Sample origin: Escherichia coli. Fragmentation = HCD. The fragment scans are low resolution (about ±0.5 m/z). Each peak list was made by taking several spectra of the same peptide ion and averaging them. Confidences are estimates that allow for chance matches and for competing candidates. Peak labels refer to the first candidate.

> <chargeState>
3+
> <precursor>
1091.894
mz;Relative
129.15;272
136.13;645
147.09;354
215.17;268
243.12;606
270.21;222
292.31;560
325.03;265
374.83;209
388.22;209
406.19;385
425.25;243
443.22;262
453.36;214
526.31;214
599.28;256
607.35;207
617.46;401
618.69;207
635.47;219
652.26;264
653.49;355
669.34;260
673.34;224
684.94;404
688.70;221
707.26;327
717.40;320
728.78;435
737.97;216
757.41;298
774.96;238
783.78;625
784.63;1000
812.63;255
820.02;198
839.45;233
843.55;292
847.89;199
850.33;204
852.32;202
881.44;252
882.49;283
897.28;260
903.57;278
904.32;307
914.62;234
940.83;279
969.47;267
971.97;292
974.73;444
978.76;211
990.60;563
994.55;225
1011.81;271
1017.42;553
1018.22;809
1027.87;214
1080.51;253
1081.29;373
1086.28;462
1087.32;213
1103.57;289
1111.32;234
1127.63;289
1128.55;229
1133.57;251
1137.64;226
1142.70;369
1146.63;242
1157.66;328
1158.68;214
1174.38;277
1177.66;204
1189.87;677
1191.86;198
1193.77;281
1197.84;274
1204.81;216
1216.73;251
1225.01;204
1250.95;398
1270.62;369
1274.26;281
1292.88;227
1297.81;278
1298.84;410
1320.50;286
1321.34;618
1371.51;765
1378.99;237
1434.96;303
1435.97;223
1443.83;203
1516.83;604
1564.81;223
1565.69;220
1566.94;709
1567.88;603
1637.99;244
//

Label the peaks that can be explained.
y1-H2O at 129.15, imm(Y) at 136.13, y1 at 147.09, a2 at 215.17, b2 at 243.12, b3-H2O at 388.22, b3 at 406.19, y5 at 599.28, a5 at 607.35, b5-H2O at 617.46, b5 at 635.47, y12++ at 684.94, y6 at 728.78, y7 at 843.55, y17++ at 904.32, y8 at 990.60, y20++ or b20++ at 1017.42, y21++ at 1081.29, precursor-H2O+++ at 1086.28, y9 at 1127.63, y9 isotope at 1128.55, b22++ at 1142.70, y24++ at 1270.62, y11 at 1297.81, y25++ at 1320.50, y27++ at 1434.96, y14 at 1566.94, y14 isotope at 1567.88, y15 at 1637.99

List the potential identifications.
* ELYQTVYSEKPGAVAAPTAGLHFDEPLLEK - very strong